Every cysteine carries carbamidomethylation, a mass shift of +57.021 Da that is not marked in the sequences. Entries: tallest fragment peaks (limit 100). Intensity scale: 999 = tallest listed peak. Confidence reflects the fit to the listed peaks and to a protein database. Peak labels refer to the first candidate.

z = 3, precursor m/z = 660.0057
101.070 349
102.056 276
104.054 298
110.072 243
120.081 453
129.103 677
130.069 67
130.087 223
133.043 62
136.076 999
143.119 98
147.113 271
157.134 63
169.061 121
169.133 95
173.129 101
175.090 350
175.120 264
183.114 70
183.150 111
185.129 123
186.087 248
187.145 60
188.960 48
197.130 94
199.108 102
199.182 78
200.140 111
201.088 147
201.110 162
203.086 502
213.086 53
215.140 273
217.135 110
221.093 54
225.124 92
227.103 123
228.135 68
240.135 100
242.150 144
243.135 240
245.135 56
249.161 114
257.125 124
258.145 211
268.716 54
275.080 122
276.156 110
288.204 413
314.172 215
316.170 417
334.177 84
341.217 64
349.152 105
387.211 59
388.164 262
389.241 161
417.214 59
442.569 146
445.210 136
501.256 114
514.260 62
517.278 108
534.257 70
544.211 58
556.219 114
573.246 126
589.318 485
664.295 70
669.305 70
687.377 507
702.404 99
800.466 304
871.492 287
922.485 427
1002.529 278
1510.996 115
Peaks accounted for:
ion	m/z
y1+ +K	147.113
y2+ +E	276.156
y3+ +I	389.241
y5+ +AE	589.318
y6+ +I	702.404
y8+ +GY	922.485
b2+ +GQ	186.087
b5+ +CNL	573.246
y1-H2O+	129.103
y1-NH3+	130.087
y2-H2O+	258.145
y2-NH3++	130.069
y4-NH3+	501.256
b2-NH3+	169.061
b5-NH3+	556.219
b6-NH3+	669.305
IAE internal	314.172
GYI internal	334.177
NLL internal	341.217
QGY internal	349.152
CNL internal	388.164
immonium Q	101.070
immonium E	102.056
immonium C(cam)	133.043
immonium Y	136.076
Candidate sequences: {"GQCNLLEIQGYIAEIEK": "near certain"}
Elemental formula: C86H140N22O29S | Monoisotopic mass: 1976.9877 Da | Mass error: +3.8 ppm | Share of listed intensity explained: 41% | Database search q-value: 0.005 | Protein match: Uncharacterized protein (HMPREF9195_02368, A0AA87TFG2) | Observed mass: 1976.995 Da | Order taken from the database: G1-Q2, C3-L5, L6-Q9, G10-Y11, A13-E14

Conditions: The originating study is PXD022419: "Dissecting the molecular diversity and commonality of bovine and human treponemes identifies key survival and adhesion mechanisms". Proteolytic enzyme: trypsin. Instrument = Q Exactive.